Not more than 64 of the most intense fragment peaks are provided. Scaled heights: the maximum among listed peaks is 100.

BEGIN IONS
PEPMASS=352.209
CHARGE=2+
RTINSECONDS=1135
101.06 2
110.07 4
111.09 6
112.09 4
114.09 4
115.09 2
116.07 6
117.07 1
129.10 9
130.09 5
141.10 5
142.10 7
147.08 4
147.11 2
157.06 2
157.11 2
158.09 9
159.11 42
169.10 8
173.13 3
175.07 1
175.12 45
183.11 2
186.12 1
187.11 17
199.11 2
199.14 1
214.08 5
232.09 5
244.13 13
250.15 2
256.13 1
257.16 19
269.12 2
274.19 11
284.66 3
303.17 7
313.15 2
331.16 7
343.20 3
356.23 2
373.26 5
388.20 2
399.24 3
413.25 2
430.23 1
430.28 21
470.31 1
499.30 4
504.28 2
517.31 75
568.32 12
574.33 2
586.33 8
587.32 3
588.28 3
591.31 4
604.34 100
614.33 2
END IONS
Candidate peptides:
#1 VSSGVVR (99%)
Modified residues: none | Molecular formula: C29H54N10O10 | Matched intensity: 81% | Bond coverage: 6 of 6 | Observed mass: 702.403 Da
Annotation: 112.09 imm R-NH3; 147.08 SS-CO internal; 157.06 SS-H2O internal; 157.11 y1-H2O; 158.09 y1-NH3; 159.11 a2; 169.10 b2-H2O; 175.07 SS internal; 175.12 y1; 187.11 b2; 199.14 VV internal; 214.08 SSG-H2O internal; 232.09 SSG internal; 244.13 SGV internal; 250.15 y5-H2O^2; 256.13 b3-H2O; 257.16 y2-NH3; 274.19 y2; 303.17 a4; 313.15 b4-H2O; 331.16 b4; 343.20 SGVV internal; 356.23 y3-NH3; 373.26 y3; 413.25 y4-NH3; 430.23 b5; 430.28 y4; 499.30 y5-H2O; 517.31 y5; 586.33 y6-H2O; 587.32 y6-NH3; 604.34 y6

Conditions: Sample species: Synechococcus elongatus PCC 7942 = FACHB-805. The study examines how thylakoid membranes and photosynthetic complexes are formed in the cyanobacterium Synechococcus elongatus PCC 7942. Thylakoid biogenesis was modulated by light: cultures were grown 14 days under growth light or high light, then the high-light culture was moved to low light for 5 days. Thylakoid membrane proteomes were compared across these stages by label-free quantification. Digestion: trypsin. Spectra were acquired on Q Exactive.